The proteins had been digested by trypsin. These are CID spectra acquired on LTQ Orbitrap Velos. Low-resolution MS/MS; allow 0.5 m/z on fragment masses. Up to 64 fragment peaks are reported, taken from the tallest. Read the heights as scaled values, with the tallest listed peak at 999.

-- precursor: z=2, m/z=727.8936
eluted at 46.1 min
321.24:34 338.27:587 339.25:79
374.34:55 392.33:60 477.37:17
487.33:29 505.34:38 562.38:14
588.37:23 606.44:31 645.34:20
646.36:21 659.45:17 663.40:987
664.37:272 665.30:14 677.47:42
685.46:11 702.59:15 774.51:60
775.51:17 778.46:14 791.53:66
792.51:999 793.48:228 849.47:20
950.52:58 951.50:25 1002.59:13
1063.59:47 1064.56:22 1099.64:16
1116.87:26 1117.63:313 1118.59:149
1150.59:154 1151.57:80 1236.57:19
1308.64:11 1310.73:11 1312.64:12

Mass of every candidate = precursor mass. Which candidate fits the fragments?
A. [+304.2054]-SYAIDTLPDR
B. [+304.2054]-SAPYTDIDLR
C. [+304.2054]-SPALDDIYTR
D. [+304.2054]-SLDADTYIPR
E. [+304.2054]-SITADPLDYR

E, that is, [+304.2054]-SITADPLDYR. How many b and y ions match? 2 for A, 2 for B, 2 for C, 4 for D and 13 for E.

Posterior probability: 99%
Matched peaks: b5 = 792.51; y5 = 663.40; y2 = 338.27; b8 = 1117.63; y5 isotope = 664.37; b5 isotope = 793.48; b8 isotope = 1118.59; b5-H2O = 774.51; b1 = 392.33; y8 = 950.52; y9 = 1063.59; b4 = 677.47; b2 = 505.34; y2-NH3 = 321.24; b3 = 606.44; b2-H2O = 487.33; y8 isotope = 951.50; b3-H2O = 588.37; y9 isotope = 1064.56; y5-NH3 = 646.36; y5-H2O = 645.34; y7 = 849.47; a2 = 477.37; b4-H2O = 659.45; b8-H2O = 1099.64; b7 = 1002.59